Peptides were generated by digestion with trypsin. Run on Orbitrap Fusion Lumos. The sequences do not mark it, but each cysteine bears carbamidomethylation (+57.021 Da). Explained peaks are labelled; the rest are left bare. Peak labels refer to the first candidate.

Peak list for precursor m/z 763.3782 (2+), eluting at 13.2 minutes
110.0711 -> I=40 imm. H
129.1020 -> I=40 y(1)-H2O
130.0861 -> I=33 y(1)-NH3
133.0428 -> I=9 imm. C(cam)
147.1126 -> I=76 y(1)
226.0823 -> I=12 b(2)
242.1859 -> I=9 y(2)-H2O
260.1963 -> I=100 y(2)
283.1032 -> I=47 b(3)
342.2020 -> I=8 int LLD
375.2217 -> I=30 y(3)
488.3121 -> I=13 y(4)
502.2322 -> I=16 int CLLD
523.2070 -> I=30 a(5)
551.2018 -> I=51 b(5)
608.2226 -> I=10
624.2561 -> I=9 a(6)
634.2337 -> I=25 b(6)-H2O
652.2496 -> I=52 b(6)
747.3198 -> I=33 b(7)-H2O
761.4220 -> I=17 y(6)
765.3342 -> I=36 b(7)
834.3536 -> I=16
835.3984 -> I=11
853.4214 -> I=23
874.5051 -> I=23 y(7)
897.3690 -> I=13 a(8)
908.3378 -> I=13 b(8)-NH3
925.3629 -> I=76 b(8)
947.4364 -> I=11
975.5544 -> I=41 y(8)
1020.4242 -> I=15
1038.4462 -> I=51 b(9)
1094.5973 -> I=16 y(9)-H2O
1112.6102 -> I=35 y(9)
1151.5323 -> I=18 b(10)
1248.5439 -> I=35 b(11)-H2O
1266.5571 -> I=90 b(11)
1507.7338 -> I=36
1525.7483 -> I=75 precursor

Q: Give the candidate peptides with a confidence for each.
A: (-17.03)-QNGMHTLCLLDIK - 99%